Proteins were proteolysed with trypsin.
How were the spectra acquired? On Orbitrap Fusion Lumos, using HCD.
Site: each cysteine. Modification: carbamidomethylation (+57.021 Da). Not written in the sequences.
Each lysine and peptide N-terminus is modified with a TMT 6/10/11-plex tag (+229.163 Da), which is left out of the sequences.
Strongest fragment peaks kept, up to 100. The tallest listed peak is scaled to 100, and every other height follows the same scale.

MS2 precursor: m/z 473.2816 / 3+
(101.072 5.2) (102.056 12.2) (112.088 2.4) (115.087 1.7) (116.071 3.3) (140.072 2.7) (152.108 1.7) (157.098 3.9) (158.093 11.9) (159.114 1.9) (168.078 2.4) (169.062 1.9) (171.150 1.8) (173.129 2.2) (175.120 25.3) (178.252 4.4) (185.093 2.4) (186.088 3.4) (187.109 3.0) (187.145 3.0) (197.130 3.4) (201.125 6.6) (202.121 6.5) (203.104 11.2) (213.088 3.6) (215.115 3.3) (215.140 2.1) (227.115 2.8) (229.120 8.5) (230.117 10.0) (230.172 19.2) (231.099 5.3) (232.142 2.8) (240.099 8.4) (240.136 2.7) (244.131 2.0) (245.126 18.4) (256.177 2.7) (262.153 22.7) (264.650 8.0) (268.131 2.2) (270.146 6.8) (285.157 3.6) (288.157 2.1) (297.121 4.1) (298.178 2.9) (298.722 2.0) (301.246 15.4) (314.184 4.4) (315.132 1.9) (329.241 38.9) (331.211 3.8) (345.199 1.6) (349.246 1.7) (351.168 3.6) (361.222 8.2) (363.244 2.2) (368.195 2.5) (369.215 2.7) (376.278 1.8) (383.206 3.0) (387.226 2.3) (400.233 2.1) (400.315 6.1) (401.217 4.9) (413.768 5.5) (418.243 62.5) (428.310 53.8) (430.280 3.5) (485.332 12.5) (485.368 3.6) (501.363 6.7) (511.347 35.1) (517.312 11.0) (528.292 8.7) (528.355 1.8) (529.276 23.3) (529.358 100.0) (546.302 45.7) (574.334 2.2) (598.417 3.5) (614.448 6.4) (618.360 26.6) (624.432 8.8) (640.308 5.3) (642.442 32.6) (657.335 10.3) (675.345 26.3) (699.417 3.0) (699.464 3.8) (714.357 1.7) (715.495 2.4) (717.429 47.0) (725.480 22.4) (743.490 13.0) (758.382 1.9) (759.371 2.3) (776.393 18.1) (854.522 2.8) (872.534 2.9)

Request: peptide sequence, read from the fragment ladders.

Precursor: m/z 473.2816; charge: 3+; neutral mass: 1416.823 Da.

y series, read from the C-terminus, beginning at water plus a proton (19.018):
y1 175.120: +156.102 = R
y2 262.153: +87.033 = S
y3 361.222: +99.069 = V
y4 418.243: +57.021 = G
y5 546.302: +128.059 = Q
y6 675.345: +129.043 = E
y7 776.393: +101.048 = T
From the last y ion to the intact peptide (MH+): 641.44 = an unread stretch

With a proton (1.007) as the starting point, the b ladder from the N-terminus reads:
b1 329.241: +328.234 = V with the terminal +229.16
b2 428.310: +99.069 = V
b3 529.358: +101.048 = T
b4 642.442: +113.084 = L/I
b5 743.490: +101.048 = T
b6 872.534: +129.044 = E

Calculated mass 1416.814 Da; matched peptide VVTLTEQGVSR. The steps do not tell L from I, so the letters chosen there are not shown by the ladders.

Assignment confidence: 0.99
Ion assignments: 175.120 y1, 262.153 y2, 361.222 y3, 418.243 y4, 546.302 y5, 675.345 y6, 776.393 y7, 329.241 b1, 428.310 b2, 529.358 b3, 642.442 b4, 743.490 b5, 872.534 b6, 158.093 y1-NH3, 245.126 y2-NH3, 400.233 y4-H2O, 401.217 y4-NH3, 528.292 y5-H2O, 529.276 y5-NH3, 264.650 y5-H2O++, 657.335 y6-H2O, 758.382 y7-H2O, 759.371 y7-NH3, 511.347 b3-H2O, 624.432 b4-H2O, 725.480 b5-H2O, 854.522 b6-H2O, 301.246 a1, 400.315 a2, 501.363 a3, 614.448 a4, 715.495 a5, 157.098 internal-GV, 159.114 internal-VS-CO, 173.129 internal-VT-CO, 186.088 internal-QG, 187.109 internal-VS, 187.145 internal-TL-CO, 197.130 internal-TL-H2O, 201.125 internal-VT, 203.104 internal-TE-CO, 213.088 internal-TE-H2O, 215.140 internal-TL, 231.099 internal-TE, 244.131 internal-GVS, 285.157 internal-QGV, 297.121 internal-EQG-H2O, 315.132 internal-EQG, 101.072 Imm-Q, 102.056 Imm-E, 112.088 Imm-R-NH3, 230.172 tag ion